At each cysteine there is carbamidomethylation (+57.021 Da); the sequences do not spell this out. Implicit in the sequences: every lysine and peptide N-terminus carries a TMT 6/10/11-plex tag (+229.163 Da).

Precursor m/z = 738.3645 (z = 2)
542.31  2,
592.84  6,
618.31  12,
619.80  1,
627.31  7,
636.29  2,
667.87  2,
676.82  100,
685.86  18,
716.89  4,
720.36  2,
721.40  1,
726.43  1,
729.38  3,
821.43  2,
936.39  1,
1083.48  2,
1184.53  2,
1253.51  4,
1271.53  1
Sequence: ASASGFADFTSVS (confidence 0.90)
PTMs: only the fixed ones | Calculated monoisotopic mass: 1474.7143 Da | Precursor error: +0.1 ppm | Cleavages seen: 5 of 12 | Source protein: Epidermal growth factor receptor substrate 15-like 1 (EPS15L1, Q9UBC2) | Protein positions: 852-864 | Measured neutral mass: 1474.714 Da
Matched peaks: 1253.51 -> b11-H2O, 729.38 -> prec-H2O 2+, 1184.53 -> b10, 1083.48 -> b9, 821.43 -> b7, 936.39 -> b8, 1271.53 -> b11

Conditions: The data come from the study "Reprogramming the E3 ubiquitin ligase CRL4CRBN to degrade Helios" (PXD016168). The biological source of the sample is Homo sapiens. Conditions of this sample: run type: fraction series; strain: Jurkat; material: cells; health: T-cell acute lymphoblastic leukemia cell line; time: 4 hours; tmt channels: vehicle (DMSO) x3, ALV1 1 µM, ALV2 1 µM; fraction: 6. The protease here was trypsin. Instrument: Orbitrap Fusion Lumos; fragmentation: CID. Expect fragment mass errors of up to 0.5 m/z.